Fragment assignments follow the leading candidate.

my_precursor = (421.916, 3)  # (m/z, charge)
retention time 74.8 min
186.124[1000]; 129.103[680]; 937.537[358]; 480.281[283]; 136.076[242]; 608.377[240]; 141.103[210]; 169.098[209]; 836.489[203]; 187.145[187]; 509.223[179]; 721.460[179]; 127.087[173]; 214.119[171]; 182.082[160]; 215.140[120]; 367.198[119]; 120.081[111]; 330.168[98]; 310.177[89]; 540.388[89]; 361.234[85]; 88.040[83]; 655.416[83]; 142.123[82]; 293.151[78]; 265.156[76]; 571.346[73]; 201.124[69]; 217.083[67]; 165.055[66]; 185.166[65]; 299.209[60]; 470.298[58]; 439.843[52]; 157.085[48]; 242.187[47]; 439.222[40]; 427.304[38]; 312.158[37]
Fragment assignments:
mz,ion
182.08,y1
310.18,y2
367.20,y3
480.28,y4
608.38,y5
721.46,y6
361.23,y6++
836.49,y7
937.54,y8
214.12,b2
293.15,y2-NH3
186.12,a2
299.21,a3
187.15,LT-CO internal
215.14,LT internal
217.08,TD internal
242.19,IK internal
312.16,LTD-H2O internal
330.17,LTD internal
427.30,KLGK internal
470.30,DIKL internal
88.04,immonium D
136.08,immonium Y
Sequences that fit: {"NVLTDIKLGKY": 0.99}
Theoretical neutral mass: 1262.7234 Da
Share of listed intensity explained: 63%
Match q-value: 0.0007
Protein: Bifunctional 3'-5' exonuclease/ATP-dependent helicase WRN (WRN, Q14191)
Location: 626-636
Organism: Homo sapiens
Order not fixed by the main ion series: N1-V2

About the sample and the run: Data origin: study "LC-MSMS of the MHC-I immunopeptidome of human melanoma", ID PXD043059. The sample was sourced from Homo sapiens. Sample conditions: extract: MHC class I immunoprecipitated peptides. Protease: none. Measurements were performed with orbitrap as the instrument.